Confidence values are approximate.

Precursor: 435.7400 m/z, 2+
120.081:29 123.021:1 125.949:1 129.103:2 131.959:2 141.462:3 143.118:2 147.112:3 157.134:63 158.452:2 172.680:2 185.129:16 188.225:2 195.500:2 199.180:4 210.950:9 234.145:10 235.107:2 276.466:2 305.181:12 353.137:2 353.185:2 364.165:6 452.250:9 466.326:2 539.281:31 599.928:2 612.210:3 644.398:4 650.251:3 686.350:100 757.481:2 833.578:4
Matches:
1) ALFSFASK	secure
Mods: none
Formula: C42H63N9O11
Monoisotopic mass: 869.4647 Da
Error: +0.9 ppm
Matched intensity: 82%
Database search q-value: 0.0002
Neutral mass: 869.465 Da
Identified fragments: 147.112 = y1, 234.145 = y2, 305.181 = y3, 452.250 = y4, 539.281 = y5, 686.350 = y6, 185.129 = b2, 129.103 = y1-H2O, 157.134 = a2, 235.107 = internal FS, 120.081 = immonium F

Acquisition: The sample was prepared from Arabidopsis thaliana. The sample: strain: Col-0; extract: anti-YFP co-immunoprecipitate. Enzyme used for proteolysis: trypsin. The mass spectrometer was Q Exactive. These are deconvoluted peaks, so an ion of higher charge, the precursor included, can appear at its 1+ m/z.